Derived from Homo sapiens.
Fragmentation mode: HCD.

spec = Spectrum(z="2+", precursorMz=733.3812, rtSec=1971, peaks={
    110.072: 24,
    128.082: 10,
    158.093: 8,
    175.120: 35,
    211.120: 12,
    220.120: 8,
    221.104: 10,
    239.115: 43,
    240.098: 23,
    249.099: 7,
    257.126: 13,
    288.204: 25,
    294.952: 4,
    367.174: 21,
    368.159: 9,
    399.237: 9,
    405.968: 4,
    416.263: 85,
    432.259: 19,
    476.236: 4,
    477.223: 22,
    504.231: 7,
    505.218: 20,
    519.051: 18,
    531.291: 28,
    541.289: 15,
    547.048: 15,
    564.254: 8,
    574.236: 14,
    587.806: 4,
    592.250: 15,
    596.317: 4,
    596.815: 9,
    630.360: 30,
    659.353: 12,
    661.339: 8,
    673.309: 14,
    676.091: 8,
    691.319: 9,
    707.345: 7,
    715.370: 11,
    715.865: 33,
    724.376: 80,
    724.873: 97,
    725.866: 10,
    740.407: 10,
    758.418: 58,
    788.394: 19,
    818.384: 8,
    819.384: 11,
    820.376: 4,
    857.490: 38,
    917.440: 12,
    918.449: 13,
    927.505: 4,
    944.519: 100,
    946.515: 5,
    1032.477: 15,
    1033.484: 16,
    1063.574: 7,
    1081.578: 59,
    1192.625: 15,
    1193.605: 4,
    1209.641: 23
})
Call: QQQHSVQVDQLR (99%)
Modifications: none
Chemical formula: C60H100N22O21
Explained intensity: 72%
Bond coverage: 10 of 11
From protein: NF-kappa-B essential modulator (IKBKG, Q9Y6K9)
Taxon: Homo sapiens
Peak identities: 110.072 is immonium H, 158.093 is y1-17, 175.120 is y1, 239.115 is b2-18, 240.098 is b2-17, 257.126 is b2, 288.204 is y2, 367.174 is b3-18, 368.159 is b3-17, 399.237 is y3-17, 416.263 is y3, 504.231 is b4-18, 505.218 is b4-17, 531.291 is y4, 541.289 is y9^2, 592.250 is b5-17, 596.317 is y10-18^2, 596.815 is y10-17^2, 630.360 is y5, 691.319 is b6-17, 724.376 is parent-18^2, 724.873 is parent-17^2, 740.407 is y6-18, 758.418 is y6, 819.384 is b7-17, 857.490 is y7, 918.449 is b8-17, 944.519 is y8, 1063.574 is y9-18, 1081.578 is y9, 1209.641 is y10